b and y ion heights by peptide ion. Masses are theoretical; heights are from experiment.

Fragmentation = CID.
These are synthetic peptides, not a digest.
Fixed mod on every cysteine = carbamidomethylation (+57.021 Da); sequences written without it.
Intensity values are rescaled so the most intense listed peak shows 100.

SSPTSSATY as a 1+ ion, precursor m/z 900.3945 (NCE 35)
m/z = 726.330, intensity = 100.0, label = y7+
m/z = 719.321, intensity = 40.0, label = b8+
m/z = 618.273, intensity = 24.0, label = b7+
m/z = 547.236, intensity = 9.0, label = b6+
m/z = 528.230, intensity = 4.0, label = y5+
m/z = 460.204, intensity = 3.0, label = b5+
m/z = 373.172, intensity = 2.0, label = b4+
m/z = 441.198, intensity = 2.0, label = y4+
m/z = 283.129, intensity = 1.0, label = y2+

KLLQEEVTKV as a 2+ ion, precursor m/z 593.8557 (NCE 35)
m/z = 941.530, intensity = 100.0, label = b8+
m/z = 575.340, intensity = 57.0, label = y5+
m/z = 840.483, intensity = 55.0, label = b7+
m/z = 945.525, intensity = 35.0, label = y8+
m/z = 535.316, intensity = 30.0, label = b9++
m/z = 1058.609, intensity = 30.0, label = y9+
m/z = 246.181, intensity = 19.0, label = y2+
m/z = 741.414, intensity = 16.0, label = b6+
m/z = 446.297, intensity = 14.0, label = y4+
m/z = 347.229, intensity = 12.0, label = y3+
m/z = 832.441, intensity = 12.0, label = y7+
m/z = 704.383, intensity = 11.0, label = y6+
m/z = 471.269, intensity = 9.0, label = b8++
m/z = 612.372, intensity = 9.0, label = b5+
m/z = 242.186, intensity = 7.0, label = b2+
m/z = 355.270, intensity = 7.0, label = b3+
m/z = 1069.625, intensity = 7.0, label = b9+
m/z = 483.329, intensity = 5.0, label = b4+
m/z = 371.211, intensity = 4.0, label = b6++
m/z = 352.695, intensity = 3.0, label = y6++
m/z = 529.808, intensity = 3.0, label = y9++
m/z = 473.266, intensity = 1.0, label = y8++

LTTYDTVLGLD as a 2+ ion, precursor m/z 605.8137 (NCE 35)
m/z = 417.234, intensity = 100.0, label = y4+
m/z = 794.393, intensity = 93.9, label = b7+
m/z = 516.303, intensity = 81.8, label = y5+
m/z = 907.477, intensity = 78.8, label = b8+
m/z = 964.499, intensity = 66.6, label = b9+
m/z = 594.277, intensity = 57.5, label = b5+
m/z = 695.325, intensity = 48.5, label = b6+
m/z = 304.150, intensity = 42.4, label = y3+
m/z = 1077.583, intensity = 36.4, label = b10+
m/z = 479.250, intensity = 24.2, label = b4+
m/z = 617.350, intensity = 24.2, label = y6+
m/z = 732.377, intensity = 21.2, label = y7+
m/z = 247.129, intensity = 15.1, label = y2+
m/z = 316.187, intensity = 9.1, label = b3+
m/z = 895.441, intensity = 9.1, label = y8+
m/z = 996.488, intensity = 6.1, label = y9+
m/z = 215.139, intensity = 3.0, label = b2+

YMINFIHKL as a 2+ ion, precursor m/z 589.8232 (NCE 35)
m/z = 884.535, intensity = 100.0, label = y7+
m/z = 771.451, intensity = 71.0, label = y6+
m/z = 295.111, intensity = 60.0, label = b2+
m/z = 524.276, intensity = 60.0, label = b8++
m/z = 919.449, intensity = 38.0, label = b7+
m/z = 397.256, intensity = 37.0, label = y3+
m/z = 442.771, intensity = 35.0, label = y7++
m/z = 260.197, intensity = 28.0, label = y2+
m/z = 508.292, intensity = 26.0, label = y8++
m/z = 510.340, intensity = 26.0, label = y4+
m/z = 657.408, intensity = 23.0, label = y5+
m/z = 669.307, intensity = 13.0, label = b5+
m/z = 408.195, intensity = 10.0, label = b3+
m/z = 522.238, intensity = 7.0, label = b4+
m/z = 782.391, intensity = 7.0, label = b6+
m/z = 1015.576, intensity = 5.0, label = y8+
m/z = 1047.544, intensity = 4.0, label = b8+
m/z = 386.229, intensity = 2.0, label = y6++

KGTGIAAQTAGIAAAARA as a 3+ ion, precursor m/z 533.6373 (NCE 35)
m/z = 606.341, intensity = 100.0, label = b14++
m/z = 641.859, intensity = 100.0, label = b15++
m/z = 459.267, intensity = 84.3, label = y5+
m/z = 571.817, intensity = 84.3, label = y13++
m/z = 570.822, intensity = 73.7, label = b13++
m/z = 677.378, intensity = 63.2, label = b16++
m/z = 388.230, intensity = 52.6, label = y4+
m/z = 317.193, intensity = 47.4, label = y3+
m/z = 755.428, intensity = 47.4, label = b17++
m/z = 450.251, intensity = 31.6, label = b10++
m/z = 643.389, intensity = 31.6, label = y7+
m/z = 700.410, intensity = 31.6, label = y8+
m/z = 246.156, intensity = 15.8, label = y2+
m/z = 478.762, intensity = 15.8, label = b11++
m/z = 500.780, intensity = 15.8, label = y11++
m/z = 457.277, intensity = 10.5, label = b5+
m/z = 599.351, intensity = 10.5, label = b7+
m/z = 735.905, intensity = 10.5, label = y17++
m/z = 956.516, intensity = 10.5, label = b11+
m/z = 414.732, intensity = 5.3, label = b9++
m/z = 436.751, intensity = 5.3, label = y10++
m/z = 727.410, intensity = 5.3, label = b8+

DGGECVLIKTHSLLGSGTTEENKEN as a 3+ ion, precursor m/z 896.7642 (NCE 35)
m/z = 1165.497, intensity = 100.0, label = y11+
m/z = 762.326, intensity = 73.1, label = y6+
m/z = 858.905, intensity = 69.2, label = y16++
m/z = 844.387, intensity = 53.8, label = b8+
m/z = 1036.037, intensity = 46.2, label = y19++
m/z = 1278.581, intensity = 46.2, label = y12+
m/z = 731.303, intensity = 38.4, label = b7+
m/z = 922.953, intensity = 34.6, label = y17++
m/z = 863.374, intensity = 30.8, label = y7+
m/z = 979.495, intensity = 30.8, label = y18++
m/z = 1021.443, intensity = 30.8, label = y9+
m/z = 705.856, intensity = 26.9, label = b13++
m/z = 1028.504, intensity = 26.9, label = b20++
m/z = 834.425, intensity = 23.1, label = b16++
m/z = 1085.571, intensity = 23.1, label = y20++
m/z = 1093.026, intensity = 23.1, label = b21++
m/z = 1150.047, intensity = 23.1, label = b22++
m/z = 1214.095, intensity = 23.1, label = b23++
m/z = 618.219, intensity = 19.2, label = b6+
m/z = 649.314, intensity = 19.2, label = b12++
m/z = 790.909, intensity = 19.2, label = b15++
m/z = 964.422, intensity = 19.2, label = y8+
m/z = 1108.475, intensity = 19.2, label = y10+
m/z = 504.241, intensity = 15.4, label = y4+
m/z = 633.284, intensity = 15.4, label = y5+
m/z = 739.852, intensity = 15.4, label = y14++
m/z = 808.382, intensity = 15.4, label = y15++
m/z = 862.935, intensity = 15.4, label = b17++
m/z = 963.983, intensity = 15.4, label = b19++
m/z = 519.150, intensity = 11.5, label = b5+
m/z = 605.798, intensity = 11.5, label = b11++
m/z = 913.459, intensity = 11.5, label = b18++
m/z = 1073.530, intensity = 11.5, label = b10+
m/z = 486.745, intensity = 7.7, label = b9++
m/z = 583.252, intensity = 7.7, label = y11++
m/z = 1210.589, intensity = 7.7, label = b11+
m/z = 1478.697, intensity = 7.7, label = y14+
m/z = 359.120, intensity = 3.8, label = b4+
m/z = 537.268, intensity = 3.8, label = b10++
m/z = 696.336, intensity = 3.8, label = y13++
m/z = 1230.108, intensity = 3.8, label = y22++
m/z = 1297.620, intensity = 3.8, label = b12+
m/z = 1391.665, intensity = 3.8, label = y13+

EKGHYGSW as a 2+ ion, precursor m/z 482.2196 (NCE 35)
m/z = 205.097, intensity = 100.0, label = y1+
m/z = 759.342, intensity = 68.0, label = b7+
m/z = 706.294, intensity = 65.0, label = y6+
m/z = 452.225, intensity = 60.0, label = b4+
m/z = 512.214, intensity = 58.0, label = y4+
m/z = 417.698, intensity = 45.0, label = y7++
m/z = 292.129, intensity = 43.0, label = y2+
m/z = 349.151, intensity = 32.0, label = y3+
m/z = 615.289, intensity = 32.0, label = b5+
m/z = 672.310, intensity = 17.0, label = b6+
m/z = 380.175, intensity = 15.0, label = b7++
m/z = 308.148, intensity = 10.0, label = b5++
m/z = 315.166, intensity = 7.0, label = b3+
m/z = 353.651, intensity = 7.0, label = y6++
m/z = 649.273, intensity = 7.0, label = y5+
m/z = 226.616, intensity = 6.0, label = b4++
m/z = 834.389, intensity = 4.0, label = y7+
m/z = 258.145, intensity = 3.0, label = b2+
m/z = 325.140, intensity = 2.0, label = y5++
m/z = 336.659, intensity = 1.0, label = b6++

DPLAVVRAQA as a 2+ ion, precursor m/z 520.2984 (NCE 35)
m/z = 475.775, intensity = 100.0, label = b9++
m/z = 643.389, intensity = 98.0, label = y6+
m/z = 544.320, intensity = 77.0, label = y5+
m/z = 397.208, intensity = 74.0, label = b4+
m/z = 496.277, intensity = 70.0, label = b5+
m/z = 714.426, intensity = 49.0, label = y7+
m/z = 326.171, intensity = 37.0, label = b3+
m/z = 445.252, intensity = 33.0, label = y4+
m/z = 462.785, intensity = 33.0, label = y9++
m/z = 595.345, intensity = 26.0, label = b6+
m/z = 751.446, intensity = 23.0, label = b7+
m/z = 822.483, intensity = 17.0, label = b8+
m/z = 272.664, intensity = 15.0, label = y5++
m/z = 414.259, intensity = 9.0, label = y8++
m/z = 827.510, intensity = 9.0, label = y8+
m/z = 289.151, intensity = 8.0, label = y3+
m/z = 411.745, intensity = 7.0, label = b8++
m/z = 213.087, intensity = 5.0, label = b2+
m/z = 218.114, intensity = 3.0, label = y2+
m/z = 376.227, intensity = 3.0, label = b7++
m/z = 322.198, intensity = 2.0, label = y6++
m/z = 357.716, intensity = 2.0, label = y7++

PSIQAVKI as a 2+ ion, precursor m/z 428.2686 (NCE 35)
m/z = 596.340, intensity = 100.0, label = b6+
m/z = 260.197, intensity = 63.0, label = y2+
m/z = 671.445, intensity = 40.0, label = y6+
m/z = 758.477, intensity = 32.0, label = y7+
m/z = 724.435, intensity = 30.0, label = b7+
m/z = 558.361, intensity = 26.0, label = y5+
m/z = 497.272, intensity = 24.0, label = b5+
m/z = 185.092, intensity = 21.0, label = b2+
m/z = 359.265, intensity = 11.0, label = y3+
m/z = 362.721, intensity = 11.0, label = b7++
m/z = 298.176, intensity = 10.0, label = b3+
m/z = 132.102, intensity = 8.0, label = y1+
m/z = 336.226, intensity = 4.0, label = y6++
m/z = 379.742, intensity = 4.0, label = y7++

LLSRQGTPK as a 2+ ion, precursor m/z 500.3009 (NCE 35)
m/z = 756.436, intensity = 100.0, label = b7+
m/z = 244.166, intensity = 51.0, label = y2+
m/z = 773.426, intensity = 23.0, label = y7+
m/z = 470.309, intensity = 13.0, label = b4+
m/z = 686.394, intensity = 13.0, label = y6+
m/z = 387.217, intensity = 11.0, label = y7++
m/z = 443.759, intensity = 11.0, label = y8++
m/z = 427.248, intensity = 9.0, label = b8++
m/z = 227.175, intensity = 8.0, label = b2+
m/z = 598.367, intensity = 8.0, label = b5+
m/z = 655.389, intensity = 8.0, label = b6+
m/z = 530.293, intensity = 6.0, label = y5+
m/z = 345.213, intensity = 5.0, label = y3+
m/z = 853.489, intensity = 5.0, label = b8+
m/z = 147.113, intensity = 4.0, label = y1+
m/z = 314.207, intensity = 3.0, label = b3+
m/z = 343.701, intensity = 3.0, label = y6++
m/z = 378.722, intensity = 3.0, label = b7++
m/z = 328.198, intensity = 2.0, label = b6++
m/z = 402.235, intensity = 2.0, label = y4+

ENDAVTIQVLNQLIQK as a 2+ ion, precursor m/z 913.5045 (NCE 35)
m/z = 1083.568, intensity = 100.0, label = b10+
m/z = 1297.784, intensity = 65.0, label = y11+
m/z = 743.441, intensity = 60.0, label = y6+
m/z = 856.525, intensity = 38.0, label = y7+
m/z = 955.594, intensity = 30.0, label = y8+
m/z = 1438.754, intensity = 25.0, label = b13+
m/z = 1551.838, intensity = 21.0, label = b14+
m/z = 388.255, intensity = 20.0, label = y3+
m/z = 501.340, intensity = 20.0, label = y4+
m/z = 1196.736, intensity = 18.0, label = y10+
m/z = 1197.611, intensity = 17.0, label = b11+
m/z = 1325.670, intensity = 13.0, label = b12+
m/z = 629.398, intensity = 12.0, label = y5+
m/z = 970.484, intensity = 12.0, label = b9+
m/z = 1679.896, intensity = 12.0, label = b15+
m/z = 529.225, intensity = 11.0, label = b5+
m/z = 630.273, intensity = 8.0, label = b6+
m/z = 1396.852, intensity = 8.0, label = y12+
m/z = 871.416, intensity = 7.0, label = b8+
m/z = 275.171, intensity = 5.0, label = y2+
m/z = 430.157, intensity = 3.0, label = b4+
m/z = 791.962, intensity = 3.0, label = y14++
m/z = 1467.889, intensity = 3.0, label = y13+
m/z = 359.120, intensity = 2.0, label = b3+
m/z = 734.448, intensity = 2.0, label = y13++
m/z = 848.983, intensity = 2.0, label = y15++
m/z = 1582.916, intensity = 2.0, label = y14+
m/z = 698.930, intensity = 1.0, label = y12++

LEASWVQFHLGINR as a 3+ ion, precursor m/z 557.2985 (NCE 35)
m/z = 714.381, intensity = 100.0, label = y12++
m/z = 678.862, intensity = 18.0, label = y11++
m/z = 243.134, intensity = 12.0, label = b2+
m/z = 635.346, intensity = 10.0, label = y10++
m/z = 778.902, intensity = 10.0, label = y13++
m/z = 542.307, intensity = 6.0, label = y9++
m/z = 492.772, intensity = 4.0, label = y8++
m/z = 314.171, intensity = 2.0, label = b3+
m/z = 401.203, intensity = 1.0, label = b4+
m/z = 428.743, intensity = 1.0, label = y7++
m/z = 459.267, intensity = 1.0, label = y4+

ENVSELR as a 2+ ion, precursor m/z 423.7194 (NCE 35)
m/z = 504.278, intensity = 100.0, label = y4+
m/z = 288.203, intensity = 64.0, label = y2+
m/z = 417.246, intensity = 33.0, label = y3+
m/z = 603.346, intensity = 15.0, label = y5+
m/z = 175.119, intensity = 14.0, label = y1+
m/z = 302.177, intensity = 9.0, label = y5++
m/z = 343.161, intensity = 6.0, label = b3+
m/z = 244.093, intensity = 5.0, label = b2+
m/z = 359.198, intensity = 2.0, label = y6++
m/z = 559.236, intensity = 1.0, label = b5+

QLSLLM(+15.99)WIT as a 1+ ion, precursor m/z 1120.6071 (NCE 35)
m/z = 1001.549, intensity = 100.0, label = b8+
m/z = 888.465, intensity = 37.0, label = b7+
m/z = 702.385, intensity = 10.0, label = b6+
m/z = 566.264, intensity = 6.0, label = y4+
m/z = 679.348, intensity = 5.0, label = y5+
m/z = 879.464, intensity = 5.0, label = y7+
m/z = 555.350, intensity = 3.0, label = b5+
m/z = 419.229, intensity = 2.0, label = y3+
m/z = 792.432, intensity = 2.0, label = y6+
m/z = 992.549, intensity = 1.0, label = y8+